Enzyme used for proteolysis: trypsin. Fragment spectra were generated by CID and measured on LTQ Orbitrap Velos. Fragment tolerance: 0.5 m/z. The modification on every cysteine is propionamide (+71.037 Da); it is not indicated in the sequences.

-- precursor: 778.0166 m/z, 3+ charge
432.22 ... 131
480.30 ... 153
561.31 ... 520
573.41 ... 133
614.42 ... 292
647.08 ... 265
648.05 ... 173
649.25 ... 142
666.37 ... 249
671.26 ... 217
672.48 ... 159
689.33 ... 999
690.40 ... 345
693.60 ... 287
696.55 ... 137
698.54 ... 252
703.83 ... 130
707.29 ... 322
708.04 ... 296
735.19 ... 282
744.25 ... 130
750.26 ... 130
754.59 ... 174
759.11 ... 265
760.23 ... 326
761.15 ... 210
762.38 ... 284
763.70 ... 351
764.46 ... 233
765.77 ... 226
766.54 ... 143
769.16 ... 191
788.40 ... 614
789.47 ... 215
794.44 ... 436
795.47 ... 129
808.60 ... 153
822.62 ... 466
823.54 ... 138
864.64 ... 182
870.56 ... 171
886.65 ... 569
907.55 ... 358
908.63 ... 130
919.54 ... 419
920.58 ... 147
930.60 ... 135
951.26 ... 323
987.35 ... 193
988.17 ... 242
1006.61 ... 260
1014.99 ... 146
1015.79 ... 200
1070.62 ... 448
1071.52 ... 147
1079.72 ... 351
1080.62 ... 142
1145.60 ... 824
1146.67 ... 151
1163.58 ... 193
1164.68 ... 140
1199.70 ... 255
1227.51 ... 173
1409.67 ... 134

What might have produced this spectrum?
IGEVHDGTATMDWMVQEQER (0.99)

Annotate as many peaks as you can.
432.22 is y3, 561.31 is y4, 614.42 is b12^2+, 689.33 is y5, 690.40 is y5 isotope, 698.54 is b13-H2O^2+, 707.29 is b13^2+, 762.38 is y12^2+, 788.40 is y6, 789.47 is y6 isotope, 822.62 is b15^2+, 886.65 is b16^2+, 919.54 is y7, 920.58 is y7 isotope, 951.26 is b17^2+, 1014.99 is b18^2+, 1070.62 is b19-H2O^2+, 1079.72 is b19^2+, 1227.51 is b12

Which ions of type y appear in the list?
y3, y4, y5, y6, y7 and y12.

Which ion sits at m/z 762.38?
The peak at m/z 762.38 belongs to y12^2+, i.e. the last 12 residues (ATMDWMVQEQER), charge 2+.